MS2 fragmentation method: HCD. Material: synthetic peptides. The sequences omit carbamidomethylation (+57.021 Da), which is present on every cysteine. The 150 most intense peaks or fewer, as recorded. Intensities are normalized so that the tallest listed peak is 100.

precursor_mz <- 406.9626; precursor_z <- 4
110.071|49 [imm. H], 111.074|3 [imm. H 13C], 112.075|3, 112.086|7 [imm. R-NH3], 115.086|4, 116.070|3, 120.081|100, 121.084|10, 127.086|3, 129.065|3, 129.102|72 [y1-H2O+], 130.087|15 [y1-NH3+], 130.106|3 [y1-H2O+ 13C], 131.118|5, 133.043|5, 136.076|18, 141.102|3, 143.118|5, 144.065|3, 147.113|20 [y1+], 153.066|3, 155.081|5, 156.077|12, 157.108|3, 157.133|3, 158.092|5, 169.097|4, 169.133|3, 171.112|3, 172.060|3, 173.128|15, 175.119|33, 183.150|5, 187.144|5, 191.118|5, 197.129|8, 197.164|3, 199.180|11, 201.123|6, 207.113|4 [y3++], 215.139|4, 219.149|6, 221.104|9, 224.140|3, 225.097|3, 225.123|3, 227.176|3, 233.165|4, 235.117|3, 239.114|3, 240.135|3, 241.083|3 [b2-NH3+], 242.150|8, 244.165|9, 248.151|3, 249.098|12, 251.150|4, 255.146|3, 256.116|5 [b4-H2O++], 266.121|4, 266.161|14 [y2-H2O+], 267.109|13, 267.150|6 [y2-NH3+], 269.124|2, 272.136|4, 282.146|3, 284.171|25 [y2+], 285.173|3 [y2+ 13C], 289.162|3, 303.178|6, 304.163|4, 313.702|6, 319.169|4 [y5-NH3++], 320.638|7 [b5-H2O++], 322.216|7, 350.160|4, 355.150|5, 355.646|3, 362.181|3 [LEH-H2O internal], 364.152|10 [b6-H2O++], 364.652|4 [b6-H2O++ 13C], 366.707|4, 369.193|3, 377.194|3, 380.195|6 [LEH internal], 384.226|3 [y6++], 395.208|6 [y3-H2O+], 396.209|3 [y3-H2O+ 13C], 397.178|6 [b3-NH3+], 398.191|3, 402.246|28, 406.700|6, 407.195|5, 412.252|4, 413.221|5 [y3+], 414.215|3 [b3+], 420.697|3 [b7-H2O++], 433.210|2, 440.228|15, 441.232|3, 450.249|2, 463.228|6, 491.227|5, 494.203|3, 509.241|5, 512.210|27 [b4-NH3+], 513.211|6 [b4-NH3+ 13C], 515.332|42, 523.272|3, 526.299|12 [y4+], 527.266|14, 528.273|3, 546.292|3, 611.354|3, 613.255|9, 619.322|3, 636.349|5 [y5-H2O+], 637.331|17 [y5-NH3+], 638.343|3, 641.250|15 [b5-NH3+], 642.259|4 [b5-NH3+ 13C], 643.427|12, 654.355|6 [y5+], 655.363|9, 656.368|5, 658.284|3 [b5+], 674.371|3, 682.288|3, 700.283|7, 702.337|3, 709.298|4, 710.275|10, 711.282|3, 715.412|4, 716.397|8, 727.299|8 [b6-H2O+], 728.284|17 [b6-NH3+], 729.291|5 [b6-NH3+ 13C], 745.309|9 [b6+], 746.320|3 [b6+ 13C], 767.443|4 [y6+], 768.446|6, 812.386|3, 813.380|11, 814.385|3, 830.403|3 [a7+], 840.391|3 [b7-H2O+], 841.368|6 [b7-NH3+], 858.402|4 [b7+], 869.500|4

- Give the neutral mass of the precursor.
  1623.821 Da, found by subtracting 1.00728 from the m/z and multiplying the difference by 4.

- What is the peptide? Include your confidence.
    QERDESLLQLEHK | firm
Apparently also in the isolation window: FFVDSCTLKSHQR, 4+, precursor 406.95. Ions: y1+ 175.119, y2+ 303.178, b4+ 509.241, y4+ 527.266, y5+ 655.363, y6+ 768.446, y7+ 869.500